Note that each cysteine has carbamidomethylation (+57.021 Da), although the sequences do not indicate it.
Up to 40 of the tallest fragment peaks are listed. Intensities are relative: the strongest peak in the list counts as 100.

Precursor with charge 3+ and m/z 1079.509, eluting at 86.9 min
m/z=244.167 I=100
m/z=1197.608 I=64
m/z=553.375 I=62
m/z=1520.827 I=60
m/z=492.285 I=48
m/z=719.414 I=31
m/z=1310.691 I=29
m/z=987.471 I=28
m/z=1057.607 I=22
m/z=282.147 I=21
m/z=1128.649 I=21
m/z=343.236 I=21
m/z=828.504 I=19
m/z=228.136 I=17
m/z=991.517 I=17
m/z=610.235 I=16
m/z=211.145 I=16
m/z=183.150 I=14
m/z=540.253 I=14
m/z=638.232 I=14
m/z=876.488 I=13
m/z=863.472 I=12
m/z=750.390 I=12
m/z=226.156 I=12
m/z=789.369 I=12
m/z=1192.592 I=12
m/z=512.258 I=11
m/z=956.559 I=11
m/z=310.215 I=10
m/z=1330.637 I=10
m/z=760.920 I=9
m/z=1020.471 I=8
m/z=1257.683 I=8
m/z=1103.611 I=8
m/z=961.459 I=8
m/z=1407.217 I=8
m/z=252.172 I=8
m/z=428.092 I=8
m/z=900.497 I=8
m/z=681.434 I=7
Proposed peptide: VQPPSPLPSSIDSNS[+79.9663]S[+79.9663]PEEATQFQPIVPK
Match probability: 35%
Runners-up: VQPPSPLPSSIDS[+79.9663]NSS[+79.9663]PEEATQFQPIVPK (prob. 20%); VQPPSPLPSSIDS[+79.9663]NS[+79.9663]SPEEATQFQPIVPK (prob. 5%); VQPPSPLPS[+79.9663]SIDSNSS[+79.9663]PEEATQFQPIVPK (prob. 5%)
Positional isomers that this scan does not fully resolve.
Measured neutral mass: 3235.505 Da
Ion assignments under the best match: 244.167 = y2; 553.375 = y5; 492.285 = int. PPSPL; 719.414 = b7; 1057.607 = y9; 282.147 = int. PPS; 1128.649 = y10; 343.236 = y3; 828.504 = y7; 228.136 = b2; 226.156 = y2-H2O; 956.559 = y8; 310.215 = int. PIV; 1257.683 = y11; 1103.611 = b11; 681.434 = y6

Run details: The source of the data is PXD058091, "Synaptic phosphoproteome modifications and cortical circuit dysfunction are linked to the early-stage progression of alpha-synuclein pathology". The analysed material came from Mus musculus. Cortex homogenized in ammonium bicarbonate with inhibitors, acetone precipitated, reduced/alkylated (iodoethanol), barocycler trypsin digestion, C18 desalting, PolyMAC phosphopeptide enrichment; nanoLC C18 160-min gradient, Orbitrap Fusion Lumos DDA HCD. Conditions of this sample: strain: C57; material: sensorimotor cortex homogenate; treatment: alpha-synuclein preformed fibrils; time: 3 months post-injection; extract: phosphopeptide enrichment (PolyMAC). Enzyme used for proteolysis: trypsin. Acquired on Orbitrap Fusion Lumos with HCD.